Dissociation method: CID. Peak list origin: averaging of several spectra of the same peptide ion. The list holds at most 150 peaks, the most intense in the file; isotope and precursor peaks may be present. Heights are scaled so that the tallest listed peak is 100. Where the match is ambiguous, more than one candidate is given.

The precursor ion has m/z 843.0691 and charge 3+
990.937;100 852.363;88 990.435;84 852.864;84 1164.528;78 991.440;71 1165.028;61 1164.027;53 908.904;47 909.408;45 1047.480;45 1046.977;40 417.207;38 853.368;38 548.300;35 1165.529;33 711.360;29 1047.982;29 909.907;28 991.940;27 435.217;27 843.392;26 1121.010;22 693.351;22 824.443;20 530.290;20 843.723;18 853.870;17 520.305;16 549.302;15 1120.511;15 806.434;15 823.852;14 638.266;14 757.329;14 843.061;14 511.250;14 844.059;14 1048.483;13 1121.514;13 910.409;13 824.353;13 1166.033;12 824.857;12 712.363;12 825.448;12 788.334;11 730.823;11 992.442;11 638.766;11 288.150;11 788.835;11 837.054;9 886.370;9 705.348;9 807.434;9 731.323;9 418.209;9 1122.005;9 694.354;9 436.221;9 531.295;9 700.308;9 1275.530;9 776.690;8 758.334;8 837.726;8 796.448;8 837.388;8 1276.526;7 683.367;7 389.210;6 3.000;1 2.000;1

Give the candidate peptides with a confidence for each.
{"SISFIYIGADGKPYEEGPWGFGH": "99%"}

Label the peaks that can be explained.
y6+ 700.308 | y7+ +G 757.329 | y8+ +E 886.370 | y11+ +PYE 1275.530 | y11++ 638.266 | y13++ +GK 730.823 | y14++ +D 788.334 | y15++ +A 823.852 | y16++ +G 852.363 | y17++ +I 908.904 | y18++ +Y 990.435 | y19++ +I 1046.977 | y20++ +F 1120.511 | y21++ +S 1164.027 | b3+ +SIS 288.150 | b4+ +F 435.217 | b5+ +I 548.300 | b6+ +Y 711.360 | b7+ +I 824.443 | b4-H2O+ 417.207 | b5-H2O+ 530.290 | b6-H2O+ 693.351 | b7-H2O+ 806.434 | a5+ 520.305 | a6+ 683.367 | a7+ 796.448 | prec-H2O+++ 837.054 | prec+++ 843.061 | internal KPY 389.210 | internal SFIY 511.250 | b4-H2O+ iso1 418.209 | b4+ iso1 436.221 | b5-H2O+ iso1 531.295 | b5+ iso1 549.302 | y11++ iso1 638.766 | b6-H2O+ iso1 694.354 | b6+ iso1 712.363 | y13++ iso1 731.323 | y7+ iso1 758.334 | y14++ iso1 788.835 | b7-H2O+ iso1 807.434 | y15++ iso1 824.353 | y15++ iso2 824.857 | b7+ iso1 825.448 | prec-H2O+++ iso1 837.388 | prec-H2O+++ iso2 837.726 | prec+++ iso1 843.392 | prec+++ iso2 843.723 | prec+++ iso3 844.059 | y16++ iso1 852.864 | y16++ iso2 853.368 | y16++ iso3 853.870 | y17++ iso1 909.408 | y17++ iso2 909.907 | y17++ iso3 910.409 | y18++ iso1 990.937 | y18++ iso2 991.440 | y18++ iso3 991.940 | y19++ iso1 1047.480 | y19++ iso2 1047.982 | y19++ iso3 1048.483 | y20++ iso1 1121.010 | y20++ iso2 1121.514 | y20++ iso3 1122.005 | y21++ iso1 1164.528 | y21++ iso2 1165.028 | y21++ iso3 1165.529 | y11+ iso1 1276.526

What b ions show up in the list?
b3, b4, b5, b6 and b7.

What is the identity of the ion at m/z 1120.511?
m/z 1120.511 = y20++; the last 20 residues (FIYIGADGKPYEEGPWGFGH), charge 2+.